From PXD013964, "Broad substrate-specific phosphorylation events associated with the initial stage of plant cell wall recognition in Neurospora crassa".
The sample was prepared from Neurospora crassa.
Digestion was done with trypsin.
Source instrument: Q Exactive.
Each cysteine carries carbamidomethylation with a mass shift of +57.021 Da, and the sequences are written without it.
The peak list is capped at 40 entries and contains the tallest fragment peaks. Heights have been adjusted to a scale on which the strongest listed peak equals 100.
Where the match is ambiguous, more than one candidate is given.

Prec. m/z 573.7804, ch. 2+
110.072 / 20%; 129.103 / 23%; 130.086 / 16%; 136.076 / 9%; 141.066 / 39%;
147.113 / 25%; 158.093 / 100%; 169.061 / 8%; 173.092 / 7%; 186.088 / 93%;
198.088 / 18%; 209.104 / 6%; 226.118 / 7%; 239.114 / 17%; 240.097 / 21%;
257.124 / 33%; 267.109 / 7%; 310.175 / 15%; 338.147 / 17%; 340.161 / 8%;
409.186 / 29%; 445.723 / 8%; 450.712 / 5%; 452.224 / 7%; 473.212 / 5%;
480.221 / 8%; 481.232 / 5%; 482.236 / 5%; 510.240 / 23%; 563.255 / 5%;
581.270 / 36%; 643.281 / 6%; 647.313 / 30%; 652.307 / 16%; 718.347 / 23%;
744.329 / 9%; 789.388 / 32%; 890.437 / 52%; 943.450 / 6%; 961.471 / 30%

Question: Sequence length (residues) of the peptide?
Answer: 11 residues long.

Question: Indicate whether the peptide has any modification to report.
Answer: Negative.

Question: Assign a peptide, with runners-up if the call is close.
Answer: NAATAAHEAYK - 99%

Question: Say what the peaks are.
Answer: 110.072 is Imm-H; 129.103 is y1-18; 130.086 is y1-17; 136.076 is Imm-Y; 147.113 is y1; 158.093 is a2; 169.061 is b2-17; 173.092 is int(AT); 186.088 is b2; 209.104 is int(AH); 239.114 is b3-18; 240.097 is b3-17; 257.124 is b3; 267.109 is int(HE); 310.175 is y2; 338.147 is int(AHE); 340.161 is b4-18; 445.723 is y8(2+); 482.236 is b6-18; 647.313 is y5; 718.347 is y6; 789.388 is y7; 890.437 is y8; 943.450 is y9-18; 961.471 is y9

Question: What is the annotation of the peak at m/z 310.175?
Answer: Ion: y2. m/z: 310.175. Corresponds to the last 2 residues (YK), charge 1+.

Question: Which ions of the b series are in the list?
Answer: b2 and b3.

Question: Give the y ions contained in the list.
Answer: y1, y2, y5, y6, y7, y8 and y9.

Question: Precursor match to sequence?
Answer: By calculation the m/z is 573.7805, which means an error of -0.3 ppm.